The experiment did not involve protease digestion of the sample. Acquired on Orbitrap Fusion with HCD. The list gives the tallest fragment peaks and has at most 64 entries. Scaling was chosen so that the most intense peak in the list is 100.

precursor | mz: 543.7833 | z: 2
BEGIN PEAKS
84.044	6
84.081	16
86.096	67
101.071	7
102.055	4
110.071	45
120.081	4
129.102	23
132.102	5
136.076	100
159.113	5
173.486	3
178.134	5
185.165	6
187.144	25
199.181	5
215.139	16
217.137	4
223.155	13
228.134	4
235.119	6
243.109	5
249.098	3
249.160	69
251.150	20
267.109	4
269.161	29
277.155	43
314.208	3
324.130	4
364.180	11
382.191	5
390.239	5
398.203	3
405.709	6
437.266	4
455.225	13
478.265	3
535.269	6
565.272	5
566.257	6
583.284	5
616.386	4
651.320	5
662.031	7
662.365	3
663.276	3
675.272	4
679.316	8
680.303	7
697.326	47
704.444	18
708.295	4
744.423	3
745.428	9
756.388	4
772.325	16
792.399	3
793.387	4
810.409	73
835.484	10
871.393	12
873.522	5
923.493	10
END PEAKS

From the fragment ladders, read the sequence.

Precursor m/z 543.7833, charge 2+, neutral mass 1085.552 Da.

y series, reading in from the C-terminus, initial value water plus a proton (19.018):
y1 132.102: +113.084 = L/I
y2 269.161: +137.059 = H
y3 398.203: +129.042 = E
y4 455.225: +57.022 = G
y5 583.284: +128.059 = Q
y6 697.326: +114.042 = N
y7 810.409: +113.083 = L/I
y8 923.493: +113.084 = L/I
Going from the last y ion to the whole peptide (MH+): 163.07 = Y

b series from the N-terminal end, starting value H+ (1.007):
b2 277.155: +276.148 = a gap, perhaps L/I + Y
b3 390.239: +113.084 = L/I

Peptide match YLINQGEHL; calc. mass 1085.551 Da. Note that the steps do not separate L from I.

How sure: very high, 99%
Ion assignments:
| m/z | ion |
|---|---|
| 132.102 | y1 |
| 269.161 | y2 |
| 398.203 | y3 |
| 455.225 | y4 |
| 583.284 | y5 |
| 697.326 | y6 |
| 810.409 | y7 |
| 405.709 | y7++ |
| 923.493 | y8 |
| 277.155 | b2 |
| 390.239 | b3 |
| 251.150 | y2-H2O |
| 565.272 | y5-H2O |
| 566.257 | y5-NH3 |
| 679.316 | y6-H2O |
| 680.303 | y6-NH3 |
| 792.399 | y7-H2O |
| 793.387 | y7-NH3 |
| 249.160 | a2 |
| 535.269 | precursor-NH3++ |
| 228.134 | internal IN |
| 243.109 | internal NQ |
| 249.098 | internal EH-H2O |
| 267.109 | internal EH |
| 324.130 | internal GEH |
| 84.044 | immonium E-H2O |
| 86.096 | immonium L/I |
| 101.071 | immonium Q |
| 102.055 | immonium E |
| 110.071 | immonium H |
| 136.076 | immonium Y |